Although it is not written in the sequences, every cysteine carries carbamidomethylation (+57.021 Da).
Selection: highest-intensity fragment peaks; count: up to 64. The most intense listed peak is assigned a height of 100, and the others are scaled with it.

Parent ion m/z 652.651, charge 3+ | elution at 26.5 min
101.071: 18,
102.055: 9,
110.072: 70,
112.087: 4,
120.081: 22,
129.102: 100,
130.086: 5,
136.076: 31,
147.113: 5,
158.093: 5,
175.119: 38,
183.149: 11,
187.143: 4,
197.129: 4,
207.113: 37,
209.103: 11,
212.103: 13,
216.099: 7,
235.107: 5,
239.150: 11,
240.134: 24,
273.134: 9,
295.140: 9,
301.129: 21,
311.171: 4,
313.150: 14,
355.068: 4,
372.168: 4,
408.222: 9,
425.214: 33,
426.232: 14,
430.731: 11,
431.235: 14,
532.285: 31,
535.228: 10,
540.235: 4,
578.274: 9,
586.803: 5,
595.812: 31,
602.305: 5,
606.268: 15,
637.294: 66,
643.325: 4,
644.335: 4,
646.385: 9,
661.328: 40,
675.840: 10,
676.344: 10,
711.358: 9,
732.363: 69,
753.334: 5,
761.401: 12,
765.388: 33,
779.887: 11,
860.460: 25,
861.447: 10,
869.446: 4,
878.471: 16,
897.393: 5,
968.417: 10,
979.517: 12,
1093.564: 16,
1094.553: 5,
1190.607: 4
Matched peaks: 175.119: y1 +R | 431.235: y4 +AAN | 532.285: y5 +T | 661.328: y6 +E | 732.363: y7 +A | 860.460: y8 +K | 430.731: y8++ | 602.305: y12++ | 675.840: y13++ +F | 711.358: y14++ +A | 779.887: y15++ +H | 235.107: b2 +SF | 535.228: b4 +YH | 606.268: b5 +A | 753.334: b6 +F | 897.393: b8 +SG | 968.417: b9 +A | 158.093: y1-NH3 | 540.235: b10-NH3++ | 207.113: a2 | 578.274: a5 | 209.103: internal-HA | 216.099: internal-SGA | 273.134: internal-YH-CO | 301.129: internal-YH | 372.168: internal-YHA | 101.071: imm(Q) | 102.055: imm(E) | 110.072: imm(H) | 112.087: imm(R-NH3) | 120.081: imm(F) | 136.076: imm(Y) | 676.344: y13++ isotope
Best candidate: SFYHAFSGAQKAETAANR
Match probability: 99%
Mods: none
Calculated monoisotopic mass: 1954.9286 Da
Observed mass: 1954.931 Da
Residues the ladder does not order: S1-F2, S7-G8, A15-N17

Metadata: Sample origin: Homo sapiens. Sample details: material: primary fibroblasts; treatment: interleukin 1-beta; extract: cytoplasmic fraction; method: Q Exactive, data-dependent, label-free. The fragmentation method was HCD.